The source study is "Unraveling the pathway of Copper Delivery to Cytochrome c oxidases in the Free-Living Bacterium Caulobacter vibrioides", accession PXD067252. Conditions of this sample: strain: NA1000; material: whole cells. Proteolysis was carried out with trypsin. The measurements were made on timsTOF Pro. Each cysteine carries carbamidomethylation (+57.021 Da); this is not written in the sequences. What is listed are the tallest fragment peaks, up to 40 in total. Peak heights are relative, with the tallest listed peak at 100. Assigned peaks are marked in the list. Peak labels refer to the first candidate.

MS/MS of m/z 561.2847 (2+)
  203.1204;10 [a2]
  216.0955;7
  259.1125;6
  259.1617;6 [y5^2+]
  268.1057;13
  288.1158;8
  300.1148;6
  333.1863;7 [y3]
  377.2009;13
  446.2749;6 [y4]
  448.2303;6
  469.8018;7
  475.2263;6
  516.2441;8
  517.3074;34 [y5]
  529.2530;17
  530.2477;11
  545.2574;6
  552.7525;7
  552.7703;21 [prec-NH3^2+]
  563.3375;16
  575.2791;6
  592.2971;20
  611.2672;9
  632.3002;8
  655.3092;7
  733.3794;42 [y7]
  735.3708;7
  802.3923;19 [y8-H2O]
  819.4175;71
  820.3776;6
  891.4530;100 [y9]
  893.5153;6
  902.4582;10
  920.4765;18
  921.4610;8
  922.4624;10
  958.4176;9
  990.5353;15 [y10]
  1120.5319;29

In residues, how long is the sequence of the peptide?
The peptide is 11 residues long.

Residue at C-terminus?
Arginine (R)

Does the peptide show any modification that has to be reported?
Nope.

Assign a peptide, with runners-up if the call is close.
MVASSEALSAR
Reliability: secure

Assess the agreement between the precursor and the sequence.
The expected m/z is 561.2846, making the error +0.2 ppm.

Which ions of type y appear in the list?
y3, y4, y5, y7, y9 and y10.

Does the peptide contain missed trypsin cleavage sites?
No missed sites.